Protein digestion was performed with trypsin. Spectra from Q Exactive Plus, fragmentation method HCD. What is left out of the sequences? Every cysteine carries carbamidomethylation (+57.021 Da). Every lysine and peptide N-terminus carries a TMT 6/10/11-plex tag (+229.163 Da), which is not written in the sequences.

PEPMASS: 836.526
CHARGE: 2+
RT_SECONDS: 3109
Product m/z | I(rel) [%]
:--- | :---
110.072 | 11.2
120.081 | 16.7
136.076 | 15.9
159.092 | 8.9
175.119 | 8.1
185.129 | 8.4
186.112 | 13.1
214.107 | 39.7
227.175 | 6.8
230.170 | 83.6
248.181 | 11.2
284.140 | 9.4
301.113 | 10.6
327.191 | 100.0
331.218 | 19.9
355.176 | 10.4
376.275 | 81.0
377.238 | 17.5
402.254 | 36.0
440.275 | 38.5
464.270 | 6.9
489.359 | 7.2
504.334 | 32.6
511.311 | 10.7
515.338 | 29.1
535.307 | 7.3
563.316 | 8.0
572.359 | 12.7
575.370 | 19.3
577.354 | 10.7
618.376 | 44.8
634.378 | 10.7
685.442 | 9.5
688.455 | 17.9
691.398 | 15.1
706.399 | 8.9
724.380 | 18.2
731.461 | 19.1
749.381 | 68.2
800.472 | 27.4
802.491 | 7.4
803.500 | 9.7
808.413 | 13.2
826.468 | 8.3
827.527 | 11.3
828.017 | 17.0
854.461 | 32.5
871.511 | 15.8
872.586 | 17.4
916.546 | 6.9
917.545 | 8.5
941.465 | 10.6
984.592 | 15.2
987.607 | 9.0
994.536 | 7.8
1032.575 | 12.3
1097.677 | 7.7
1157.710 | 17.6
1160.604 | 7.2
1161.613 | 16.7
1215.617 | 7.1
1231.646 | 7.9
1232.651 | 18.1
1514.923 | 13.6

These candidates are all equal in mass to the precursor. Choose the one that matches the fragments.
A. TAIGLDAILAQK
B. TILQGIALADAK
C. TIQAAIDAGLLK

Candidate A: TAIGLDAILAQK. Count of matched b and y ions: 15 for A, 4 for B and 6 for C.

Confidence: very strong
Annotation: y1 376.28, y2 504.33, y3 575.37, y4 688.46, y7 987.61, y9 1157.71, b1 331.22, b2 402.25, b3 515.34, b4 572.36, b5 685.44, b6 800.47, b7 871.51, b8 984.59, b9 1097.68, precursor-NH3(2+) 828.02, cleaved tag 230.17